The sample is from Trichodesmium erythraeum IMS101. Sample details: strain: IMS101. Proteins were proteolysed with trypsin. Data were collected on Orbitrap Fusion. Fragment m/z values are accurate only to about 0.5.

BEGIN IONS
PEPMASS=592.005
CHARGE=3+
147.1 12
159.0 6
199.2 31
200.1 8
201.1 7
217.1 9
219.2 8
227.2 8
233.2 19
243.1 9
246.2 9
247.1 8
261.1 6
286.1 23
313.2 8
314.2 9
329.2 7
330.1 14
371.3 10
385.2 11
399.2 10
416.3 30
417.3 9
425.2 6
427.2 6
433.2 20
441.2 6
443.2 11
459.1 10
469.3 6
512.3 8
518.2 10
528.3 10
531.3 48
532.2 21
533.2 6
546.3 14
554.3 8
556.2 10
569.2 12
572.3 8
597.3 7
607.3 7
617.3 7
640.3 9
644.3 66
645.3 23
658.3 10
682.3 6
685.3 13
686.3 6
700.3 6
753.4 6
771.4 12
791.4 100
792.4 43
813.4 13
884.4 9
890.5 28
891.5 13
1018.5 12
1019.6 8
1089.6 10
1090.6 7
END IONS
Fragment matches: y(1)+ 147.1, a(2)+ 199.2, b(2)+ 227.2, y(2)+ 246.2, a(3)+ 286.1, b(3)+ 314.2, y(4)-NH3+ 399.2, y(4)+ 416.3, y(4)+ M+1 417.3, b(4)-H2O+ 425.2, b(4)+ 443.2, a(5)+ 528.3, y(5)+ 531.3, y(5)+ M+1 532.2, b(5)+ 556.2, y(6)+ 644.3, y(6)+ M+1 645.3, b(6)+ 685.3, b(6)+ M+1 686.3, y(7)+ 791.4, y(7)+ M+1 792.4, b(8)+ 813.4, b(9)+ 884.4, y(8)+ 890.5, y(8)+ M+1 891.5, y(10)+ 1018.5, y(10)+ M+1 1019.6, y(11)+ 1089.6, y(11)+ M+1 1090.6
Rank 1: LISELEAGAVFIN[Deamidated]GLVK
Conf.: 98%
Competing matches: -
Calculated mass: 1772.9924 Da
Matched intensity: 66%
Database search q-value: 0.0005
Protein: Aldehyde dehydrogenase (Tery_1926, Q113Z3)
Residues: 403-419
Taxon: Trichodesmium erythraeum
Precursor neutral mass: 1772.993 Da
Order not fixed by the main ion series: G14-L15